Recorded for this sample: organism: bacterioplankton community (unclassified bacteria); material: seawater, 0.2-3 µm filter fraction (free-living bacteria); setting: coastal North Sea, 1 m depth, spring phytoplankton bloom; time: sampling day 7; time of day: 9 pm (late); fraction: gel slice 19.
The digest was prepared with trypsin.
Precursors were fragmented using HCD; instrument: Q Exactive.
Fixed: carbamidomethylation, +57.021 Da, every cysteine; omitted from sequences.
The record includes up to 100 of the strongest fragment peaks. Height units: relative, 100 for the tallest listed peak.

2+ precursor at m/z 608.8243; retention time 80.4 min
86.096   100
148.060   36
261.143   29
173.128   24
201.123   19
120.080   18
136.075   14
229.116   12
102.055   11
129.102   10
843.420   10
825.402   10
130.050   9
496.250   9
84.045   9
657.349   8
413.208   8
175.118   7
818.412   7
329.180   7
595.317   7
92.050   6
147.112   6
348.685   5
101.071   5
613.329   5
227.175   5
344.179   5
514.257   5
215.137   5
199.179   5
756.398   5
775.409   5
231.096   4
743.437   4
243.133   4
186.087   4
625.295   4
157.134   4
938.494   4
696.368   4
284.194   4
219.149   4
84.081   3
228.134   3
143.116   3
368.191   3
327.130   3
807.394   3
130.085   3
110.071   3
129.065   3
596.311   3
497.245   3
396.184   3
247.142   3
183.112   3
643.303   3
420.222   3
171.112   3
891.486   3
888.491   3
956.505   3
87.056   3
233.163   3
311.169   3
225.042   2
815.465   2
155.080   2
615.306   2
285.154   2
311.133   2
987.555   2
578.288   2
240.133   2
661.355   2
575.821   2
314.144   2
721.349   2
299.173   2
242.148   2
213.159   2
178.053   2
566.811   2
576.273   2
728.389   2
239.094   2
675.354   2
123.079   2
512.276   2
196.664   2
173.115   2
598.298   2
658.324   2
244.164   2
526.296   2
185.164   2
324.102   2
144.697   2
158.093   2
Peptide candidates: unknown